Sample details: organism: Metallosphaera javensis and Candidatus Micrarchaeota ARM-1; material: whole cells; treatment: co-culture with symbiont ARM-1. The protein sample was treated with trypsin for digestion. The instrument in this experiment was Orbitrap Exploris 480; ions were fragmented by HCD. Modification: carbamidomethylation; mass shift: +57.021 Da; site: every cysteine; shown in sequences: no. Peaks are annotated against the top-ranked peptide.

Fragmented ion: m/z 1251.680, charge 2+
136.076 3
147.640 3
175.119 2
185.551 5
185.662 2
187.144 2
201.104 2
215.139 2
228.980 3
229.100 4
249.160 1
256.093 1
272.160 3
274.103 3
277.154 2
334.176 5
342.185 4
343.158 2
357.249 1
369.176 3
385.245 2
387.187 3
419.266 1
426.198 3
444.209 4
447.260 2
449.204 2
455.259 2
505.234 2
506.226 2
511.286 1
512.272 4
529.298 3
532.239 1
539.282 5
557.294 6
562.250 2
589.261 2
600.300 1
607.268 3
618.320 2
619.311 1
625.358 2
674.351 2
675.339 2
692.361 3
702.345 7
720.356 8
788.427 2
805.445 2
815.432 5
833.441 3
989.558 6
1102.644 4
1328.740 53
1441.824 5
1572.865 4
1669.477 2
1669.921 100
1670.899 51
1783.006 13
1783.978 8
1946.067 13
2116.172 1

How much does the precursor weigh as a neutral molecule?
Evaluating 2 × (m/z − 1.00728) gives 2501.345 Da.

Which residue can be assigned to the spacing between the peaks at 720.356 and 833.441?
Observed 113.085, residue mass 113.084, matched to leucine or isoleucine (L/I).

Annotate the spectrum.
y1 +R 175.119, y9 989.558, y10 +L 1102.644, y12 +PE 1328.740, y13 +I 1441.824, y14 +M 1572.865, y15 +P 1669.921, y16 +L 1783.006, y17 +Y 1946.067, y19 +GI 2116.172, b3 +GDT 274.103, b4 +I 387.187, b5 +G 444.209, b6 +I 557.294, b7 +Y 720.356, b8 +L 833.441, b3-H2O 256.093, b4-H2O 369.176, b5-H2O 426.198, b6-H2O 539.282, b7-H2O 702.345, b8-H2O 815.432, a6 529.298, a7 692.361, a8 805.445, int TI-CO 187.144, int PM-CO 201.104, int TI 215.139, int PM 229.100, int IY-CO 249.160, int TIG 272.160, int IY 277.154, int GIY 334.176, int LPM 342.185, int TIGI 385.245, int IGIY 447.260, immonium Y 136.076

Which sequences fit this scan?
GDTIGIYLPMIPELPIFMLAAAR (99%)

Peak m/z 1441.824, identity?
That peak, m/z 1441.824, is y13: the last 13 residues (IPELPIFMLAAAR), charge 1+.